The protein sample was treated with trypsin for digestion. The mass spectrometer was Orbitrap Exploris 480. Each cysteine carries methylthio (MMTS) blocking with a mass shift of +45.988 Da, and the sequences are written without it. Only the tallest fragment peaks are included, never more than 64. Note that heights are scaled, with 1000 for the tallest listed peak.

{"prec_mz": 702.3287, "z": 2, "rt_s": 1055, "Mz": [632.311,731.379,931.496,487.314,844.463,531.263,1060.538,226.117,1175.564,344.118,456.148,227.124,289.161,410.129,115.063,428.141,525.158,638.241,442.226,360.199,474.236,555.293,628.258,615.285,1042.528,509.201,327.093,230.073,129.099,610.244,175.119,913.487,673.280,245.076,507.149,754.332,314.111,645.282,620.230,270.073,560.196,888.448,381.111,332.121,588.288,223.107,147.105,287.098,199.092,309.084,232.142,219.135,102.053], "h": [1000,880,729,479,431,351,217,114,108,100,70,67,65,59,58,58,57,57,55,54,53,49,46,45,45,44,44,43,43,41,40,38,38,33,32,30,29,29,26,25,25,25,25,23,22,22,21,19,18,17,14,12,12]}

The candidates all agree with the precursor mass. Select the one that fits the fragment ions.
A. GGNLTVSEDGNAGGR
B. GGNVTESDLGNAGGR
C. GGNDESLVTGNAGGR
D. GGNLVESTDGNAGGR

C, i.e. GGNDESLVTGNAGGR.

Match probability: 99%
Matched peaks:
- y1, 175.119
- y2, 232.142
- int(DE), 245.076
- int(GND), 287.098
- y3, 289.161
- b4-NH3, 327.093
- b4, 344.118
- y4, 360.199
- y6, 531.263
- b6, 560.196
- y12^2, 588.288
- y7-NH3, 615.285
- y7, 632.311
- a7, 645.282
- b7, 673.280
- y8, 731.379
- b8-H2O, 754.332
- y9, 844.463
- y10-H2O, 913.487
- y10, 931.496
- y11-H2O, 1042.528
- y11, 1060.538
- y12, 1175.564